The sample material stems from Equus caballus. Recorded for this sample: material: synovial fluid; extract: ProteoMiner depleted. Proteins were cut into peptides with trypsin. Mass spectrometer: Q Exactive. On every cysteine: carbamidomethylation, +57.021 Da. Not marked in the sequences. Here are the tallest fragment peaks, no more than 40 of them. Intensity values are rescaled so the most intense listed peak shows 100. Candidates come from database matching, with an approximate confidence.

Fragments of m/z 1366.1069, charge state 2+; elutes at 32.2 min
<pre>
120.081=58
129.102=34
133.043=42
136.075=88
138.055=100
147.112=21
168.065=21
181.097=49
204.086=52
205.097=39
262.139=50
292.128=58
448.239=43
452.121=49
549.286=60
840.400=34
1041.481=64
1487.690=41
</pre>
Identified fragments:
- 120.081: imm(F)
- 129.102: y1-H2O
- 133.043: imm(C(cam))
- 136.075: imm(Y)
- 147.112: y1
- 205.097: b2
- 262.139: y2
- 292.128: b3
- 448.239: y4
- 549.286: y5
- 840.400: y7
- 1041.481: y9
- 1487.690: y13
Interpretation: FGSYCPTTCGIADFLSNYQTSVDK
Est. probability: 0.90
Error: +1.9 ppm | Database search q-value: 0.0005 | From protein: Fibrinogen gamma chain (FGG, F6W2Y1) | Position in protein: 41-64 | Organism: Equus caballus | Neutral mass: 2730.199 Da | Residues the ladder does not order: F1-G2, Y4-I11, A12-L15, S16-N17, Y18-Q19, S21-V22